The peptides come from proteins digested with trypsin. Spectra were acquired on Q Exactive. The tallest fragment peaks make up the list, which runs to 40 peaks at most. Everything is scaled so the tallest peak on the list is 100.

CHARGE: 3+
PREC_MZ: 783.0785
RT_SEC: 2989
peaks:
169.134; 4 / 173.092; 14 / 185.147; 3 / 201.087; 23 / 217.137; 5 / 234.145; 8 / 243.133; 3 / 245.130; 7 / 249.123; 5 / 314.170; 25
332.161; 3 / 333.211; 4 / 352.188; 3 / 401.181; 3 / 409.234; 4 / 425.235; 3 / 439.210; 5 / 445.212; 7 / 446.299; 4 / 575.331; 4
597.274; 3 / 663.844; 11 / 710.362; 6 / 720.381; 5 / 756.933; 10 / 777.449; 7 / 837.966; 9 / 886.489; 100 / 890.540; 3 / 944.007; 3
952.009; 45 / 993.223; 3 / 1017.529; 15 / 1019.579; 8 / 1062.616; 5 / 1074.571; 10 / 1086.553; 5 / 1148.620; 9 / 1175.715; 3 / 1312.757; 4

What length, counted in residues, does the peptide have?
20 residues.

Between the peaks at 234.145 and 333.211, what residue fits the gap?
Taking the difference yields 99.066, in agreement with valine (V), residue mass 99.068.

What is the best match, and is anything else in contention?
AELMMPYAQHLLQFVELVSK, probability 99%

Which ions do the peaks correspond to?
a2 (173.092), b2 (201.087), internal-LM-CO (217.137), y2 (234.145), internal-EL (243.133), internal-LM (245.130), b3 (314.170), internal-PYA (332.161), y3 (333.211), b4 (445.212), y4 (446.299), y5 (575.331), internal-PYAQH (597.274), internal-PYAQHL (710.362), y14(2+) (837.966), y15(2+) (886.489), y16(2+) (952.009), y17(2+) (1017.529), y9 (1062.616), y10 (1175.715), y11 (1312.757)

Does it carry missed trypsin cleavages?
No missed sites.

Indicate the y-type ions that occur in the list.
y2, y3, y4, y5, y9, y10, y11, y14, y15, y16 and y17.

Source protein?
Importin N-terminal domain-containing protein (AXX17_At3g08530, A0A178VBV4), residues 784 to 803 (shared; other genes: 9).